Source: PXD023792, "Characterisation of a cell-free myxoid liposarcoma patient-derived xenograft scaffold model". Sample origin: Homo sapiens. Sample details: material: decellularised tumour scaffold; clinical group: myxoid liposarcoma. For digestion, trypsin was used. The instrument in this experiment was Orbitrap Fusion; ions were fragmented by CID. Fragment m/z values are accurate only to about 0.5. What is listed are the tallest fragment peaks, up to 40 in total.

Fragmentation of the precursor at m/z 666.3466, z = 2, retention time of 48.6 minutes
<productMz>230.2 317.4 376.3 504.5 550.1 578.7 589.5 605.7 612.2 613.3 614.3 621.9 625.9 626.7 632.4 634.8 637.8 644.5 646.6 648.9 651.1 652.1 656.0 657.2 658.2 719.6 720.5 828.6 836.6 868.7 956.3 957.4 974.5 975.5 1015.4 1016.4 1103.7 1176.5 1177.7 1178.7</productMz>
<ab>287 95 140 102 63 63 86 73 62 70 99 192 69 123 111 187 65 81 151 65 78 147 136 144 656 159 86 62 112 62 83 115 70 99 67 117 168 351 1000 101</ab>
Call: [TMT6plex]-SC[Methylthio]FSQQK[TMT6plex], probability 98%
Mods: a TMT 6/10/11-plex tag on the N-terminus, methylthio (MMTS) blocking on C2 and a TMT 6/10/11-plex tag on K7 | Monoisotopic mass: 1330.6779 Da | Bond coverage: 5 of 6 | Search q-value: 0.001 | Measured neutral mass: 1330.679 Da
Interpreted peaks: {"376.3": "y1", "504.5": "y2", "632.4": "y3", "719.6": "y4", "1015.4": "y6", "317.4": "b1", "613.3": "b3", "828.6": "b5", "956.3": "b6", "720.5": "y4 13C"}